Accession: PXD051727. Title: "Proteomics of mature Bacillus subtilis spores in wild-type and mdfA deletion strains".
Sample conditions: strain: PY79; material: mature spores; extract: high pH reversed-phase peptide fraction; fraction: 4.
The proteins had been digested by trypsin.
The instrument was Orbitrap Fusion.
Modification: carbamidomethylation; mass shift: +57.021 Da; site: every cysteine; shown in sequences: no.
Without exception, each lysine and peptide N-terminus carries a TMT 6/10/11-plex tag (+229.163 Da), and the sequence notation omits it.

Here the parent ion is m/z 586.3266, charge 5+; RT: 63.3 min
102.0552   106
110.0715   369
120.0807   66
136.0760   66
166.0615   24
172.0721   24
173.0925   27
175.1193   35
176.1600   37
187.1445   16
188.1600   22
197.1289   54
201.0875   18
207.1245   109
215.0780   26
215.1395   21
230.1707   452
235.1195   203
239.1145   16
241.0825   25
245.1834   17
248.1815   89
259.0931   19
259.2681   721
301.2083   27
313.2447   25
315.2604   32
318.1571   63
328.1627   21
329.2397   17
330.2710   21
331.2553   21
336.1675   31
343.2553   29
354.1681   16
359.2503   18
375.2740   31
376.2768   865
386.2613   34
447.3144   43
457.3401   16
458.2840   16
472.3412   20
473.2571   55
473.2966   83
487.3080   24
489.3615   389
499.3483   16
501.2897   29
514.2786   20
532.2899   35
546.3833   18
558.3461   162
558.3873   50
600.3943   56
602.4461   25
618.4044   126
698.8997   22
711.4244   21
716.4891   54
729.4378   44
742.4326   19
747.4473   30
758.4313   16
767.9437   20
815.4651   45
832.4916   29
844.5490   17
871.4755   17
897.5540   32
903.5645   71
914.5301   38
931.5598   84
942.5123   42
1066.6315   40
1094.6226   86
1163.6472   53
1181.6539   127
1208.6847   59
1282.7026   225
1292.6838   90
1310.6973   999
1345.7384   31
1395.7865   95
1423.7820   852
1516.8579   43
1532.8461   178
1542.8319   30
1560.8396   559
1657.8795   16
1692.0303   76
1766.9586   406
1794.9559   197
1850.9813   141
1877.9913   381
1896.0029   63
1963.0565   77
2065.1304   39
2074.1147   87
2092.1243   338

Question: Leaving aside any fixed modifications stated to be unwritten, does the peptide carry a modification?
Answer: No.

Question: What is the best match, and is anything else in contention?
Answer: {"IREFGVYSELHPHTLTAEEIK": "firm, 99%"}

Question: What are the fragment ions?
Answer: y1+ 376.2768, y2+ 489.3615, y2++ 245.1834, y3+ 618.4044, y4+ 747.4473, b1+ 343.2553, b5+ 832.4916, b6+ 931.5598, b7+ 1094.6226, b8+ 1181.6539, b9+ 1310.6973, b10+ 1423.7820, b11+ 1560.8396, b13+ 1794.9559, b14+ 1896.0029, y1-NH3+ 359.2503, y3-H2O+ 600.3943, y4-H2O+ 729.4378, b5-NH3+ 815.4651, b6-NH3+ 914.5301, b8-H2O+ 1163.6472, b9-H2O+ 1292.6838, b11-H2O+ 1542.8319, b14-H2O+ 1877.9913, b16-H2O+ 2092.1243, a1+ 315.2604, a6+ 903.5645, a7+ 1066.6315, a9+ 1282.7026, a10+ 1395.7865, a11+ 1532.8461, a13+ 1766.9586, internal TA 173.0925, internal TL-CO 187.1445, internal TL-H2O 197.1289, internal AE 201.0875, internal HP-CO 207.1245, internal TL 215.1395, internal HP 235.1195, internal HT 239.1145, internal EE-H2O 241.0825, internal EE 259.0931, internal PHT-H2O 318.1571, internal PHT 336.1675, Imm-E 102.0552, Imm-H 110.0715, Imm-F 120.0807, Imm-Y 136.0760, whole tag 230.1707

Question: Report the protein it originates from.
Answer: GMP synthase [glutamine-hydrolyzing] (guaA, P29727), residues 26 to 46.